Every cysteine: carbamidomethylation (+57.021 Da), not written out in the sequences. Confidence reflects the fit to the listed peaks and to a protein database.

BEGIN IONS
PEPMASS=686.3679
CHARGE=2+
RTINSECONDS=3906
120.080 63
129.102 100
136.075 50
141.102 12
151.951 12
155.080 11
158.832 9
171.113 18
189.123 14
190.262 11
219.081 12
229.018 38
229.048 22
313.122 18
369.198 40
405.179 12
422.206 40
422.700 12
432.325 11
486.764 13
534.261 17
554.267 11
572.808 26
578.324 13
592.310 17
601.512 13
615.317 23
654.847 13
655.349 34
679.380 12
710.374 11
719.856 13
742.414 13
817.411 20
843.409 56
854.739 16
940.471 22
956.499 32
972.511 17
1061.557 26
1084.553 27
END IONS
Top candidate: KM[Oxidation]EPLNNLQVAV
Conf.: confident
PTMs: oxidation on M2
Formula: C59H102N16O19S
Calculated monoisotopic mass: 1370.7228 Da
Explained intensity: 27%
Backbone bonds with an ion: 6 of 11
Observed mass: 1370.721 Da
Order not shown by the fragments: K1-E3, P4-L5, A11-V12
Identified fragments: 171.113 is y2-H2O, 189.123 is y2, 405.179 is b3, 422.206 is b7++, 534.261 is b9-NH3++, 592.310 is b10++, 615.317 is b5, 843.409 is b7, 956.499 is b8, 1084.553 is b9

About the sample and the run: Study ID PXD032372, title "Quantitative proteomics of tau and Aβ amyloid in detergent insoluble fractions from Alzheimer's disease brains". The biological source of the sample is Homo sapiens. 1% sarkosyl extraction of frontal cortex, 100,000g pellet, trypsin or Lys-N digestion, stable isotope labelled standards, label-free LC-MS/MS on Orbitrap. The sample: material: frontal cortex; clinical group: Alzheimer's disease. The enzyme used for digestion was Lys-N. Acquisition details: instrument Orbitrap Eclipse, fragmentation HCD.